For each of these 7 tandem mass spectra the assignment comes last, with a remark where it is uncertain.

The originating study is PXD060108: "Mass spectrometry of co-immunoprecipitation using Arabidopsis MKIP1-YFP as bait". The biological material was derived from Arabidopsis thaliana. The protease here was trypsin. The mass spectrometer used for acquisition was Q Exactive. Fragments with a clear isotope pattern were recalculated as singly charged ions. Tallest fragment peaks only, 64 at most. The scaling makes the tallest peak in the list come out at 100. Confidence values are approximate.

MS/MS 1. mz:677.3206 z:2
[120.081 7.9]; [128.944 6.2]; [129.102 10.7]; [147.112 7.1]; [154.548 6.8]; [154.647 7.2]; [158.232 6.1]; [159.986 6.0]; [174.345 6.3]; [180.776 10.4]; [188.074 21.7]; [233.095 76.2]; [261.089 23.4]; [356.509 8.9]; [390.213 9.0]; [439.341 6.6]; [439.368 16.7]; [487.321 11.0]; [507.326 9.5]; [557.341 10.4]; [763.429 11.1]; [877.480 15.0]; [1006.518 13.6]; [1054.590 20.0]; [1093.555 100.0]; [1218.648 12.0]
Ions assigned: {"y9": 1093.555, "a2": 233.095, "b2": 261.089, "y7": 877.480, "y8": 1006.518, "y6": 763.429, "y4": 487.321, "y1-18": 129.102, "imm(F)": 120.081, "y1": 147.112}
Likeliest peptide: MESENFENLLK
Certainty: near certain
Other possibilities: none in contention
Matched intensity: 63%
Bonds covered: 6 of 10
Stretches of unproven order: M1-E2, F6-E7, N8-L10

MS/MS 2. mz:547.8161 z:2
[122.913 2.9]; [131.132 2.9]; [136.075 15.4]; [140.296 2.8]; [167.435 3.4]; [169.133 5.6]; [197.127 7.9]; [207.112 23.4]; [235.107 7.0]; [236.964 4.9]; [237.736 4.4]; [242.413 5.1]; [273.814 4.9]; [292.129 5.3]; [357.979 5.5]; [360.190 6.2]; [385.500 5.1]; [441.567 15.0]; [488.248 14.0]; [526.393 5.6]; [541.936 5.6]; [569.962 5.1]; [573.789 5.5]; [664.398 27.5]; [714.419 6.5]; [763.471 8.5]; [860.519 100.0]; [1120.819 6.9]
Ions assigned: {"y7": 860.519, "y5": 664.398, "a2": 207.112, "imm(Y)": 136.075, "int PVYQ": 488.248, "y6": 763.471, "int PV": 197.127, "b2": 235.107, "int PVYQLL": 714.419, "int PVY": 360.190, "int PV-28": 169.133, "int YQ": 292.129}
Likeliest peptide: YAPVYQLLK
Certainty: very likely
Other possibilities: none in contention
Matched intensity: 73%
Bonds covered: 3 of 8
Stretches of unproven order: Y1-A2, Y5-K9

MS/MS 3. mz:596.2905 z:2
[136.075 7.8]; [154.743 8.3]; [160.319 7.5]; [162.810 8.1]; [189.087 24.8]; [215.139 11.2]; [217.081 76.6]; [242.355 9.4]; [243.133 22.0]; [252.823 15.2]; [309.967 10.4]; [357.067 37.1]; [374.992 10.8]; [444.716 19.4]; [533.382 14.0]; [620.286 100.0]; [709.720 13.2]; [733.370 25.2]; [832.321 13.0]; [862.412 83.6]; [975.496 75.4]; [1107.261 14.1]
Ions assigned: {"y5": 620.286, "y7": 862.412, "b2": 217.081, "y8": 975.496, "y6": 733.370, "a2": 189.087, "int EL": 243.133, "int EL-28": 215.139}
Likeliest peptide: SELEISQEEK
Certainty: very likely
Other possibilities: none in contention
Matched intensity: 69%
Bonds covered: 4 of 9
Stretches of unproven order: S1-E2, S6-K10

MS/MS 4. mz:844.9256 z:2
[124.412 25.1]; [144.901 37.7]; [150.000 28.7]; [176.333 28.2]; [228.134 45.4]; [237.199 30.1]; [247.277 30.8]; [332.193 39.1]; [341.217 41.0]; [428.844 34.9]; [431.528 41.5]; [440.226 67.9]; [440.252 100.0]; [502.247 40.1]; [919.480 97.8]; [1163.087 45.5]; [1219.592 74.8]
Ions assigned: {"y11": 919.480, "y14": 1219.592, "b2": 228.134, "b3": 341.217}
Likeliest peptide: NLLENDAGGGSVSGSIAK
Certainty: toss-up
Other possibilities: none in contention

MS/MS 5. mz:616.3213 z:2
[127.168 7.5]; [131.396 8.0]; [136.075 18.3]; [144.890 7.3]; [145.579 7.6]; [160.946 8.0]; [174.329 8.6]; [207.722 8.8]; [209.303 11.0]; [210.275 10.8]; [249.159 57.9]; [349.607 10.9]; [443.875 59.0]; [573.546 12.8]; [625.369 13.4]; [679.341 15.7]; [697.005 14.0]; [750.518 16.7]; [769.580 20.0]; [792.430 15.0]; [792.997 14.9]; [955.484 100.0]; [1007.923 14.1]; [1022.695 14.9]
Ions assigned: {"y7": 955.484, "a2": 249.159, "imm(Y)": 136.075, "y5": 679.341, "y6": 792.430}
Likeliest peptide: YIYLEDFLR
Certainty: very likely
Other possibilities: none in contention
Matched intensity: 44%
Bonds covered: 3 of 8
Stretches of unproven order: Y1-I2, E5-R9

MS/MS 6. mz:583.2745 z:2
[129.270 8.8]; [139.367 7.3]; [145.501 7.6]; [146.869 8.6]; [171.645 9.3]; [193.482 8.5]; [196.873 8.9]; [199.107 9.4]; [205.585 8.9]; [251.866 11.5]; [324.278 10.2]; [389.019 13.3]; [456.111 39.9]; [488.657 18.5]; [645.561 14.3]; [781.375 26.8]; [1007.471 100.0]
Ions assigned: {"y9": 1007.471, "y7": 781.375}
Likeliest peptide: SAPEVMTSSEK
Certainty: toss-up
Other possibilities: none in contention

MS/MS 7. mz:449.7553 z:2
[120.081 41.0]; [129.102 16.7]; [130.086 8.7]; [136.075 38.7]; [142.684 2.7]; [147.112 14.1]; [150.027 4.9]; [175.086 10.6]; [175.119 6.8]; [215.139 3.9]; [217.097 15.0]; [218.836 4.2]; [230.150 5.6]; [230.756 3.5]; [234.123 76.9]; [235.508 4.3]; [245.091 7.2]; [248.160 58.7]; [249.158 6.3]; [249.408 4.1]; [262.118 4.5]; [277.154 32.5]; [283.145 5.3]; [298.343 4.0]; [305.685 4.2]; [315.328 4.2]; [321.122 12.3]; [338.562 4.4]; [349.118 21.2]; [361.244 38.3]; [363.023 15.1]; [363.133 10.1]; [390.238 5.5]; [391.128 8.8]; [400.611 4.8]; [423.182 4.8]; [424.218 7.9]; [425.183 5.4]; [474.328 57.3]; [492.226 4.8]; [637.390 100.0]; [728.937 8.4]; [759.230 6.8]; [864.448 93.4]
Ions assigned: {"y5": 637.390, "a2": 234.123, "y2": 248.160, "y4": 474.328, "imm(F)": 120.081, "imm(Y)": 136.075, "y3": 361.244, "int YL": 277.154, "y1-18": 129.102, "y1": 147.112, "y1-17": 130.086, "b2-17": 245.091, "int YL-28": 249.158, "y2-18": 230.150, "int YLL": 390.238, "b3": 425.183, "b2": 262.118, "int LT": 215.139}
Likeliest peptide: NFYLLTK
Certainty: near certain
Other possibilities: none in contention
Matched intensity: 65%
Bonds covered: 5 of 6
Stretches of unproven order: N1-F2